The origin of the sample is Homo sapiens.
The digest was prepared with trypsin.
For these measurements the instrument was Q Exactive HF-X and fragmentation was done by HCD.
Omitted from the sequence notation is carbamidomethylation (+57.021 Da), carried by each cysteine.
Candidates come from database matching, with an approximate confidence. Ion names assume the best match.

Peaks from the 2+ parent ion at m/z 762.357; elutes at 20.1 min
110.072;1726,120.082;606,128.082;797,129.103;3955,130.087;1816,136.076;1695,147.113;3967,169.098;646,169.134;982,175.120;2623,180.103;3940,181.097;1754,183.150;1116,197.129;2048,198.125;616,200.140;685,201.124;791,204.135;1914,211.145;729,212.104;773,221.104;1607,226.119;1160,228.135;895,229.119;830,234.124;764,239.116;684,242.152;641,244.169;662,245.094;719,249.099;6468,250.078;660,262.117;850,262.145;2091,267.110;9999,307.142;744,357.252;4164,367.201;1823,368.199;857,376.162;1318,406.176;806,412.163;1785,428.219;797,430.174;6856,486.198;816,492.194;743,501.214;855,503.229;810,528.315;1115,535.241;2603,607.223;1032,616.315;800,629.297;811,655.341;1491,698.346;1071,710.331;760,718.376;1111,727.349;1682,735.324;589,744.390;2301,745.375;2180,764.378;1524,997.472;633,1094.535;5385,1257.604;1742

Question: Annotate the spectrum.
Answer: [(147.113, "y1 +K"), (204.135, "y2 +G"), (367.201, "y3 +Y"), (727.349, "y6 +CTV"), (997.472, "y9 +NGV"), (1094.535, "y10 +P"), (1257.604, "y11 +Y"), (629.297, "y11++"), (267.110, "b2 +EH"), (430.174, "b3 +Y"), (129.103, "y1-H2O"), (130.087, "y1-NH3"), (249.099, "b2-H2O"), (412.163, "b3-H2O"), (239.116, "a2"), (201.124, "TV internal"), (212.104, "PN internal"), (110.072, "imm(H)"), (136.076, "imm(Y)")]

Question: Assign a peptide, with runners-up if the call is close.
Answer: EHYPNGVCTVYGK
ID confidence: very high, 99%

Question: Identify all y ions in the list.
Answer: y1, y2, y3, y6, y9, y10 and y11.

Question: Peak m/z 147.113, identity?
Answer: The identity of the m/z 147.113 peak is y1: the last residue (K), charge 1+.